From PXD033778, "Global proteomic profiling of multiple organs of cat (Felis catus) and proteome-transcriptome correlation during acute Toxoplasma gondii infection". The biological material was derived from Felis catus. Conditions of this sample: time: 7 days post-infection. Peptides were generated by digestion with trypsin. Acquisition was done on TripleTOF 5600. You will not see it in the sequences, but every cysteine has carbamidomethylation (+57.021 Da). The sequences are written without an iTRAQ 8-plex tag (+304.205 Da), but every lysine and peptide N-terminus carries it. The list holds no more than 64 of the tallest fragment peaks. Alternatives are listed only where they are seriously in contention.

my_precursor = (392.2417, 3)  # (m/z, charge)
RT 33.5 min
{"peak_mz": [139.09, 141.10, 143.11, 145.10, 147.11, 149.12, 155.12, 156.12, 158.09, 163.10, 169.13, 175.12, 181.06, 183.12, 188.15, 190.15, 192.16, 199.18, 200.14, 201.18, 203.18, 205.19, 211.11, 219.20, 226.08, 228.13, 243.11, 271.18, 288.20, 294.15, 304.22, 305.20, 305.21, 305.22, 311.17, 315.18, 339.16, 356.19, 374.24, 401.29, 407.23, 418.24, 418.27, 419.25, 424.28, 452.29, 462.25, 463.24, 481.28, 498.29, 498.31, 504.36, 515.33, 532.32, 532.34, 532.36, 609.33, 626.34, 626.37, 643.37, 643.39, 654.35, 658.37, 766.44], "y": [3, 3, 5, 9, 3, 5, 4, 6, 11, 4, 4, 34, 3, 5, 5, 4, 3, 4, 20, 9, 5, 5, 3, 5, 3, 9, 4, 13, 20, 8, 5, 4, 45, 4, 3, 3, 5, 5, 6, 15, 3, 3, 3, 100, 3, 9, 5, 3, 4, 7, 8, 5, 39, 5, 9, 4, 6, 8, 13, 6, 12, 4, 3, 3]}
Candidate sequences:
1. NLQNLLR: 50%
2. NIQNLLR: 50%
I/L variants: identical fragment masses.
Matched peaks, assuming the first: y1-NH3 = 158.09, y1 = 175.12, internal NL-CO = 200.14, internal NL = 228.13, internal QN = 243.11, y2-NH3 = 271.18, y2 = 288.20, cleaved tag = 305.22, internal LQN = 356.19, y3 = 401.29, b1 = 419.25, y4-NH3 = 498.31, y4 = 515.33, b2 = 532.34, y5-NH3 = 626.37, b3-NH3 = 643.37, y5 = 643.39